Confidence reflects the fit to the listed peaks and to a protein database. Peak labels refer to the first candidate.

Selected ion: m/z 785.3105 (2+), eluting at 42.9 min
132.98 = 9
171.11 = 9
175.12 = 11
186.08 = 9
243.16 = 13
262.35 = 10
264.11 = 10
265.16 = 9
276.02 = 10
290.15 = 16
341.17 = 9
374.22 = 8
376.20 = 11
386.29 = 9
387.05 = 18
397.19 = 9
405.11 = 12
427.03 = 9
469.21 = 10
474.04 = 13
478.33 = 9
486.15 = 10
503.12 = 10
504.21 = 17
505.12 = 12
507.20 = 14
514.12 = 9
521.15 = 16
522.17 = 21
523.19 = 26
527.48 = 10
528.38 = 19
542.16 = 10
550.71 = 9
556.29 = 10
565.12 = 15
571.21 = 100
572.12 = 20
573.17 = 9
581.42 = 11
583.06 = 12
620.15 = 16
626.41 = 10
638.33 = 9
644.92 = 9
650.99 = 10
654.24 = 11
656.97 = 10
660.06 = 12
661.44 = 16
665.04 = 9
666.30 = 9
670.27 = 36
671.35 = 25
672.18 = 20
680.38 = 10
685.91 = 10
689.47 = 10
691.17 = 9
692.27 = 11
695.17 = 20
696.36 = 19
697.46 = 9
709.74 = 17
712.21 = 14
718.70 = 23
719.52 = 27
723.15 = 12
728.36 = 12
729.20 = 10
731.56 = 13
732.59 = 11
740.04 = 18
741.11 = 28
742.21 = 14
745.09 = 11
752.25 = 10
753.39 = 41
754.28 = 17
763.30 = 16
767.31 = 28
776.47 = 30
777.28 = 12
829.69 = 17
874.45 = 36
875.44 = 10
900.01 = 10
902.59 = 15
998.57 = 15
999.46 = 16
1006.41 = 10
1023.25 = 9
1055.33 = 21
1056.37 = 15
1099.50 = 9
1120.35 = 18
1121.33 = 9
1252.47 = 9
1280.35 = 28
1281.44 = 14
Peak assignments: y1 (175.12) | y3 (387.05) | y4 (474.04) | y5 (571.21) | y6 (670.27) | y8 (874.45) | y10 (1120.35) | b4 (565.12) | b6 (753.39) | a1 (132.98) | y2 or b2 (290.15) | b11 or y11 (1280.35) | precursor-H2O 2+ (776.47) | y5 iso1 (572.12) | b6 iso1 (754.28) | y8 iso1 (875.44) | y10 iso1 (1121.33)
Proposed peptide: C[Carbamidomethyl]EC[Carbamidomethyl]DMGFVPSPDR, almost certain
Chemical formula: C63H96N18O23S3
Error: +0.4 ppm
Share of listed intensity explained: 28%
Bonds covered: 9 of 12
Observed mass: 1568.606 Da

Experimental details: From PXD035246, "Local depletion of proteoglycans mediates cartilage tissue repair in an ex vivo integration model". Sample source (organism): Sus scrofa domesticus. Sample conditions: material: articular cartilage explant; medium: SILAC DMEM with 10% dialyzed FBS, heavy arginine and lysine. The proteins underwent trypsin digestion. Run on Orbitrap Fusion Lumos, fragmented with HCD. Fragments were measured at unit resolution, so match them within 0.5 m/z.